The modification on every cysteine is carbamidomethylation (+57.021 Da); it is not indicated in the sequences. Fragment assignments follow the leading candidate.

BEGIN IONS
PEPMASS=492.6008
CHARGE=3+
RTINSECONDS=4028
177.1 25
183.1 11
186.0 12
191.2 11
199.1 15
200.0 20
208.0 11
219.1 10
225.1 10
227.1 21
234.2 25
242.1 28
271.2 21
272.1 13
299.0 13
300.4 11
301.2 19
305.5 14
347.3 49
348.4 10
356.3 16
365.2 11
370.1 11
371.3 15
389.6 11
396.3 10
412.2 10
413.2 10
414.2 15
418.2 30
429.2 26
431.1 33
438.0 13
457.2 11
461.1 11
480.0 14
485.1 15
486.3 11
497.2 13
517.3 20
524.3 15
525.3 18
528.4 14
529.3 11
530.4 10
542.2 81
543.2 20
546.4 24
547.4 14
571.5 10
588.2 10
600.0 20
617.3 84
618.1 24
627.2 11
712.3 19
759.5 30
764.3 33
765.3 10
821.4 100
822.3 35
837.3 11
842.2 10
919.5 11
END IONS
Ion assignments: 234.2 [y2 +SK]; 347.3 [y3 +L]; 418.2 [y4 +A]; 617.3 [y6 +AQ]; 764.3 [y7 +F]; 821.4 [y8 +G]; 242.1 [b2 +IQ]; 299.0 [b3 +G]; 542.2 [b5 +DQ]; 712.3 [b7 +IG]; 543.2 [b5 iso1]; 618.1 [y6 iso1]; 765.3 [y7 iso1]; 822.3 [y8 iso1]
Call: IQGDQIGFAQALSK, 99%
PTMs: none
Monoisotopic mass: 1474.7780 Da
Intensity explained: 43%
Bonds covered: 9 of 13
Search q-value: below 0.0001
Species: Filifactor alocis
Neutral mass: 1474.781 Da
Order taken from the database: I1-Q2, D4-Q5, A9-Q10, S13-K14

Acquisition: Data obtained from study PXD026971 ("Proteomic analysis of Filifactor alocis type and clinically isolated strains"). The sample was taken from Filifactor alocis. Sample conditions: material: cells; medium: fastidious anaerobe agar; time: 3 days; extract: tryptic digest (PreOmics iST). Proteolysis was carried out with trypsin. Mass spectrometer: Orbitrap Fusion. Fragmentation method: HCD. Fragment m/z values are accurate only to about 0.5.